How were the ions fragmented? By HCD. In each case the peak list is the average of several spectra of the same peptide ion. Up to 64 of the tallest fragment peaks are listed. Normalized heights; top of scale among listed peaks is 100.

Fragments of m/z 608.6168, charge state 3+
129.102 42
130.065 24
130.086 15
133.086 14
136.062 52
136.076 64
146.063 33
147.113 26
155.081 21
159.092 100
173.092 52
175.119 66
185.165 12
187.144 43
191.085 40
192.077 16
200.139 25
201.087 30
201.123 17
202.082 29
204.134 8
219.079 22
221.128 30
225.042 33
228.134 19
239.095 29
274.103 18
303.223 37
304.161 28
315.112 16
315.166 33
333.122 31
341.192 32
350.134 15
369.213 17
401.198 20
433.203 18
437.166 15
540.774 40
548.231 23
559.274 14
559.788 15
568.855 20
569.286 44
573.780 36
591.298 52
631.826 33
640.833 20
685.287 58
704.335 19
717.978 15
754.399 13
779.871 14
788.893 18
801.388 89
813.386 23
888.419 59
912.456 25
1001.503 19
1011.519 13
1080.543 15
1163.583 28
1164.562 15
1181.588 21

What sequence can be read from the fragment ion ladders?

Precursor record: m/z 608.6168 | charge 3+ | neutral mass 1822.829 Da.

y ions in order from the C-terminus, measured from water plus a proton (19.018):
y1 175.119: +156.101 = R
y2 304.161: +129.042 = E
y3 433.203: +129.042 = E
y4 548.231: +115.028 = D
y5 685.287: +137.056 = H
y6 813.386: +128.099 = K
y7 912.456: +99.070 = V
y8 1011.519: +99.063 = V
Last y ion to MH+: 812.32 = residues left unassigned

Series: b; read from: N-terminus; start: a proton (1.007):
b2 219.079: +218.072 = maybe A + M(+15.99), or M + S; order not shown
b3 333.122: +114.043 = N

Joining the ladders at b 333.122 and y 1011.519: 480.20 = residues left unassigned

These singly charged ions give only part of the sequence: (218.072 Da)N(480.20 Da)VVKHDEER.

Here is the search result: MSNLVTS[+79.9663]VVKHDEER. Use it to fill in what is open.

MS weighs 218.073, for the gap of 218.072.
LVTS[+79.9663] weighs 480.199, for the gap of 480.20.
Its calculated mass is 1822.828 Da, and the precursor gives 1822.829.

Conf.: 0.98
Assignments: 175.119 -> y(1) | 191.085 -> a(2) | 219.079 -> b(2) | 304.161 -> y(2) | 315.112 -> b(3)-H2O | 315.166 -> SNL internal | 333.122 -> b(3) | 433.203 -> y(3) | 540.774 -> y(9)-H3PO4^2 | 548.231 -> y(4) | 591.298 -> y(10)-H3PO4^2 | 640.833 -> y(11)-H3PO4^2 | 685.287 -> y(5) | 754.399 -> y(13)-H3PO4^2 | 813.386 -> y(6) | 912.456 -> y(7) | 1011.519 -> y(8) | 1080.543 -> y(9)-H3PO4 | 1181.588 -> y(10)-H3PO4